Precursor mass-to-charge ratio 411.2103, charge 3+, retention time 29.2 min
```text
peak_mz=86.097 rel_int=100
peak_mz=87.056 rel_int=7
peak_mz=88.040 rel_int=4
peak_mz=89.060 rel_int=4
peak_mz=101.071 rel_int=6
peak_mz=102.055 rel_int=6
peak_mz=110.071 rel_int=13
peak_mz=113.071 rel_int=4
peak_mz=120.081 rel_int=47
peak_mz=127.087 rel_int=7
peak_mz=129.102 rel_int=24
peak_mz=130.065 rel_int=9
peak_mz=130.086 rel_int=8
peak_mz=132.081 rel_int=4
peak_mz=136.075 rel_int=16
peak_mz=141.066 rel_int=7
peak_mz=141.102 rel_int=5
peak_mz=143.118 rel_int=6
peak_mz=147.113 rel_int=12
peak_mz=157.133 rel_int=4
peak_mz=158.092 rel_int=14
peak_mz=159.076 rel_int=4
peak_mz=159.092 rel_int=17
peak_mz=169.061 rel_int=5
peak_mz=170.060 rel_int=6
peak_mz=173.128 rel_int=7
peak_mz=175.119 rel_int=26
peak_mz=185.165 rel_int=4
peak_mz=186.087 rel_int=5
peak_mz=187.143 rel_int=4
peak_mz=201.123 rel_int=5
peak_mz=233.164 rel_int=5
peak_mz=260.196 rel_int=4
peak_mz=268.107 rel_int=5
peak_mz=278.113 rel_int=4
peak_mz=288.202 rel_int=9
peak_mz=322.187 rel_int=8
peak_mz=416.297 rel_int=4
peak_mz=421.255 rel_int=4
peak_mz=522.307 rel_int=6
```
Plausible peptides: no reliable match

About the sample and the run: Cleavage enzyme: trypsin. How were the ions fragmented? By HCD.